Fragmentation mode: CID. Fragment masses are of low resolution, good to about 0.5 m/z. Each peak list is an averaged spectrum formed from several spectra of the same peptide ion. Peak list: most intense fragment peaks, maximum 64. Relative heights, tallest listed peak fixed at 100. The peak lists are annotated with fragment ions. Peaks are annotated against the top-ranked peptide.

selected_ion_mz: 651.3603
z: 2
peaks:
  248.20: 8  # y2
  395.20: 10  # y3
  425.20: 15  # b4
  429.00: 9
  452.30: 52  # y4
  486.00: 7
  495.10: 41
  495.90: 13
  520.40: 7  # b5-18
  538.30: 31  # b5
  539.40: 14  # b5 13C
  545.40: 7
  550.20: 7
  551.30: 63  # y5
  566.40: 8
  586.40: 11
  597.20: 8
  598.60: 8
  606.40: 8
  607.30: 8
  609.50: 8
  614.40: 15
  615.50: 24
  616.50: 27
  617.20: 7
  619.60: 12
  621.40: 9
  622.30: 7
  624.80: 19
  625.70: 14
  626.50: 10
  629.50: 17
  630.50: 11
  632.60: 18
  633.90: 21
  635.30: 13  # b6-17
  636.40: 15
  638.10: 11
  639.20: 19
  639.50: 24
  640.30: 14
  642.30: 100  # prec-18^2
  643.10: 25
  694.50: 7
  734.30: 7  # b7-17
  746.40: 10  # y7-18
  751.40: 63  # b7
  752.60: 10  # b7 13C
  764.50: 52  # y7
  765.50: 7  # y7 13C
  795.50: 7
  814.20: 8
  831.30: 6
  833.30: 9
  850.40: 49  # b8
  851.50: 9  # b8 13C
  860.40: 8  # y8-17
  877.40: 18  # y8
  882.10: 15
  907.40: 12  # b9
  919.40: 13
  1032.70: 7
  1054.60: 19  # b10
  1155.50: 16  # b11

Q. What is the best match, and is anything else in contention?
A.
- Q[Gln->pyro-Glu]LSLLNVVGM[Oxidation]TK (firm)

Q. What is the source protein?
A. Vacuolar calcium ion transporter (vcx1, O59768), residues 43 to 54.

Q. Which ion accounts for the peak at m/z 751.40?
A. m/z 751.40: b7, the first 7 residues (QLSLLNV), charge 1+.

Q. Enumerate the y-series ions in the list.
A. y2, y3, y4, y5, y7 and y8.